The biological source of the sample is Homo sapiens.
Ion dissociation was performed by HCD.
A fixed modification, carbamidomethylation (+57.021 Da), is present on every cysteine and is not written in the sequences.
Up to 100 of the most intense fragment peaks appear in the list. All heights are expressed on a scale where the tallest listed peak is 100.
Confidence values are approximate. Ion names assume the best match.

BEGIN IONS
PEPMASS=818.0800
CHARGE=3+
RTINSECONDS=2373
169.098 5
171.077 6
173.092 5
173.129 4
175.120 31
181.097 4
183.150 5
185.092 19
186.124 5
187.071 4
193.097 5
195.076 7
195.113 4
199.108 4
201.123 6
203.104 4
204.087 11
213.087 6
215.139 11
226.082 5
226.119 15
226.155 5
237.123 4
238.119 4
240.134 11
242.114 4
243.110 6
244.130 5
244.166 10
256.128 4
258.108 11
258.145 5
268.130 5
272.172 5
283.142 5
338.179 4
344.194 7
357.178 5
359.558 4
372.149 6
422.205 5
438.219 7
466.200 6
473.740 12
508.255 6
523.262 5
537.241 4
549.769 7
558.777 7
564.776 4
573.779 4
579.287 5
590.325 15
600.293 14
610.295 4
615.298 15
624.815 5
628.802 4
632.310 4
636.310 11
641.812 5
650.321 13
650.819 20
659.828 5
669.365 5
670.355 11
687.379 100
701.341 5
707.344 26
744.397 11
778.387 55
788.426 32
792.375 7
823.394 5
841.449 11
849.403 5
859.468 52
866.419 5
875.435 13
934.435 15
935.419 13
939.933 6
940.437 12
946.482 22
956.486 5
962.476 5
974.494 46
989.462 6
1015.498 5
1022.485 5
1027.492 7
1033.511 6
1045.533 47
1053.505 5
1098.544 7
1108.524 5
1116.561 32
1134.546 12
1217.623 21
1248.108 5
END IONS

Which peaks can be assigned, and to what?
687.379: y7, 778.387: b9, 859.468: y9, 1045.533: y11, 974.494: y10, 788.426: y8, 1116.561: y12, 175.120: y1, 707.344: b8, 946.482: b11, 1217.623: y13, 650.819: y14-18^2, 185.092: int PS, 226.119: b3, 590.325: y6, 600.293: y13-18^2, 650.321: b7, 875.435: b10, 1134.546: b13, 473.740: b11^2, 670.355: y7-17, 258.108: int AAD, 240.134: int APA, 841.449: y9-18, 558.777: y12^2, 344.194: y7^2, 438.219: b10^2, 1098.544: y12-18, 1033.511: b12, 508.255: b12-18^2, 201.123: int SL, 669.365: y7-18, 1015.498: b12-18, 169.098: b2, 659.828: y14^2, 173.092: int TA, 244.130: int TAA, 579.287: int PGSSHL, 956.486: y10-18, 523.262: y11^2, 258.145: int GSL, 701.341: y15-18^2, 357.178: int PAST, 256.128: int PAS, 187.071: int AD, 537.241: b6, 203.104: int TT, 242.114: int PGS, 199.108: int TP, 238.119: int PAS-18, 632.310: b7-18, 181.097: int TP-18, 173.129: int SL-28, 338.179: int SHL

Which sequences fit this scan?
* APGSSHLGAPASTTTAADATPSGSLAR | 99%

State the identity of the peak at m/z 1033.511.
It is b12 at m/z 1033.511: the first 12 residues (APGSSHLGAPAS), charge 1+.

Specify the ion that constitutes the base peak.
m/z 687.379 corresponds to y7, i.e. the last 7 residues (PSGSLAR), charge 1+.

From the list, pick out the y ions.
y1, y6, y7, y8, y9, y10, y11, y12, y13 and y14.